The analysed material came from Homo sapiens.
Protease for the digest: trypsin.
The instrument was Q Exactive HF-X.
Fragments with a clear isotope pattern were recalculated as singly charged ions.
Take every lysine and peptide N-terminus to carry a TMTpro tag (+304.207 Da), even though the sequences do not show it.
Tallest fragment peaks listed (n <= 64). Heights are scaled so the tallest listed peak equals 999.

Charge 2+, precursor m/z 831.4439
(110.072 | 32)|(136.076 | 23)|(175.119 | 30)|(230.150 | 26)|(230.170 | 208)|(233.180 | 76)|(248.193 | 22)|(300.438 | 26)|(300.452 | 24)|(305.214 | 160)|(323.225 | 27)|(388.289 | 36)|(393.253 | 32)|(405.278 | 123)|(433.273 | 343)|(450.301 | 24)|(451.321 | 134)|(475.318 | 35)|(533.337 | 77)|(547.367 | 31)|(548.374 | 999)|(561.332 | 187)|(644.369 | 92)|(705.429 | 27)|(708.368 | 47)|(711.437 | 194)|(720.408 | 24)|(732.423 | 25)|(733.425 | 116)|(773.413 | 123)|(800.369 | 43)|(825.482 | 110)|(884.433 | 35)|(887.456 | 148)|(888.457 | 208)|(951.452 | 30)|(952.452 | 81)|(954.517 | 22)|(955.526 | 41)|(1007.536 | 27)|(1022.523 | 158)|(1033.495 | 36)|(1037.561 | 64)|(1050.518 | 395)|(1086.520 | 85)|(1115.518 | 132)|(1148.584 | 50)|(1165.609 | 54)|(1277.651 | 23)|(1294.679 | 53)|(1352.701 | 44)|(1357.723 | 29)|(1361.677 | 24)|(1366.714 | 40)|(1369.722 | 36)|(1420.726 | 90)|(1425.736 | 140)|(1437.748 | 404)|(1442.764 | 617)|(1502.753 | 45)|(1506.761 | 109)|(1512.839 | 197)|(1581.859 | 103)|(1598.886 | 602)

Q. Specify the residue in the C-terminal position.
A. Lysine [K].

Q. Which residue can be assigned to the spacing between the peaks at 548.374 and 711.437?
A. The separation is 163.063, consistent with tyrosine (Y) at residue mass 163.063.

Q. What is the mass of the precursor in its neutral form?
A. 1660.873 Da, where the mass equals 2 times (m/z − 1.00728).

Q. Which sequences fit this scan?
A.
1) QQM(ox)ENYPK 99%

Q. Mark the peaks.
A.
Imm-Y	136.08
whole tag	305.21
a1+	405.28
b1+	433.27
y1+	451.32
a2+	533.34
y2+	548.37
b2+	561.33
b3-CH4SO+	644.37
b3+	708.37
y3+	711.44
b4-CH4SO+	773.41
y4+	825.48
b5-CH4SO+	887.46
b5+	951.45
y5+	954.52
y6-CH4SO+	1037.56
b6-CH4SO+	1050.52

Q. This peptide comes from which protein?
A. CD63 antigen (CD63, P08962), residues 121 to 128.

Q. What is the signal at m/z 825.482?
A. Assignment for m/z 825.482: y4+, i.e. the last 4 residues (NYPK), charge 1+.

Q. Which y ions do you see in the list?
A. y1, y2, y3, y4 and y5.